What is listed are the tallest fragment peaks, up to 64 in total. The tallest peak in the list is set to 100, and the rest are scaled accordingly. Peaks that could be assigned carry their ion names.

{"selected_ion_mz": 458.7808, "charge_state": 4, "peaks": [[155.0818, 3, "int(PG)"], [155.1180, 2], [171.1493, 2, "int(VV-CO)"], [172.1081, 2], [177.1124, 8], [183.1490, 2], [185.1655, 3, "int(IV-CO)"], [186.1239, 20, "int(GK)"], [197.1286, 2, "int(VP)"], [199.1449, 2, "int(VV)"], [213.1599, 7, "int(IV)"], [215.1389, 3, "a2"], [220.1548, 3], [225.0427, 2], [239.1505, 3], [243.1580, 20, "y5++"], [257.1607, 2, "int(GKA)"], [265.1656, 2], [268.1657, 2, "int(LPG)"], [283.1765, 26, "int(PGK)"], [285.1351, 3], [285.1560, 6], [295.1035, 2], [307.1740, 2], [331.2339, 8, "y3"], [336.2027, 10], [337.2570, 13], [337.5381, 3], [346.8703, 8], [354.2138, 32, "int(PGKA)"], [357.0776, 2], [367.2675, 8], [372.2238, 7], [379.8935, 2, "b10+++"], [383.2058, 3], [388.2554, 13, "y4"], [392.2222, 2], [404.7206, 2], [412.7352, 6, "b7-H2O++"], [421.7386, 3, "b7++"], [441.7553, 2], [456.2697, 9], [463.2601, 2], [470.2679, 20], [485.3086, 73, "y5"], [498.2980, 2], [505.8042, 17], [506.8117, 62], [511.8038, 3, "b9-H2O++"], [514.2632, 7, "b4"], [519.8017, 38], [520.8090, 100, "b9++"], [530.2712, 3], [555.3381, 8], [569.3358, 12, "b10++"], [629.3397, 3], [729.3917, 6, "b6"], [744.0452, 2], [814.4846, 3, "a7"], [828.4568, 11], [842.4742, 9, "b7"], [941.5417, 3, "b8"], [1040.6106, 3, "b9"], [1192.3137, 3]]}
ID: LERDSKIVVPPLPGKAL
Confidence: secure
Could also be: none found
Mods: none
Formula: C84H146N22O23
Calculated mass: 1831.0931 Da
Explained intensity: 57%
Bonds covered: 9 of 16
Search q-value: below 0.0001
Precursor neutral mass: 1831.094 Da

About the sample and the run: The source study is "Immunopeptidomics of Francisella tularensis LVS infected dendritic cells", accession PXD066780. Data were acquired on peptides that had not been treated with a protease. The data come from Q Exactive.